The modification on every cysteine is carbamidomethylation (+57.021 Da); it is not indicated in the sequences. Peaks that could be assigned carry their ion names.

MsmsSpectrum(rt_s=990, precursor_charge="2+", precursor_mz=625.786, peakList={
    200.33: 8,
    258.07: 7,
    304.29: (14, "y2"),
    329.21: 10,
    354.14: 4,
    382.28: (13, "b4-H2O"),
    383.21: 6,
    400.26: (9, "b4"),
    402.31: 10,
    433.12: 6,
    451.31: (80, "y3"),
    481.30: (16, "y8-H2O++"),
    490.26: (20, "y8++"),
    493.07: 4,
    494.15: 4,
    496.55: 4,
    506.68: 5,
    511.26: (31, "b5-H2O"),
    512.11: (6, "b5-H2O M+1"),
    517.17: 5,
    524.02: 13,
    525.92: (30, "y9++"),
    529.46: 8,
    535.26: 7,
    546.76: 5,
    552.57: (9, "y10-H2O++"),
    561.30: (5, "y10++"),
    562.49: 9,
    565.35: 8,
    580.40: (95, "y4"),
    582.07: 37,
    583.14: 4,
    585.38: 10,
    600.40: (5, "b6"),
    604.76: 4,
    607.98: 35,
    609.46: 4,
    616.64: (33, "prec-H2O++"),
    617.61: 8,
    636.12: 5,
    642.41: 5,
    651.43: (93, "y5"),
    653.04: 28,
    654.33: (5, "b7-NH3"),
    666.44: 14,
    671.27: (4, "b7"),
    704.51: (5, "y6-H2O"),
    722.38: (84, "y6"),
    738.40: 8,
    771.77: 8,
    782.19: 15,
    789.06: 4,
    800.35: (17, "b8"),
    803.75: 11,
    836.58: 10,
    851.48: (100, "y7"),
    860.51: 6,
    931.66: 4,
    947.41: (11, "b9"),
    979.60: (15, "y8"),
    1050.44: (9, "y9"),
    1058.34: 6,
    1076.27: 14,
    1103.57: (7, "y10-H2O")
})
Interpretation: EAAQEAAEFER
Confidence in the match: firm
PTMs: none; Chemical formula: C52H79N15O21; Intensity explained: 66%; Bonds covered: 9 of 10; Protein match: 2,3-diketo-L-gulonate-binding periplasmic protein YiaO (yiaO_2, A0A136WDZ7); Location: 274-284; Observed mass: 1249.557 Da

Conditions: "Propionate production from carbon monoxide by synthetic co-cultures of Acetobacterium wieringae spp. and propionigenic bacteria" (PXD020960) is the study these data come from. Species in the dataset: Acetobacterium wieringae and Anaerotignum neopropionicum DSM 3847. Digestion of the proteins employed trypsin. The instrument in this experiment was LTQ Orbitrap; ions were fragmented by CID. Expect fragment mass errors of up to 0.5 m/z.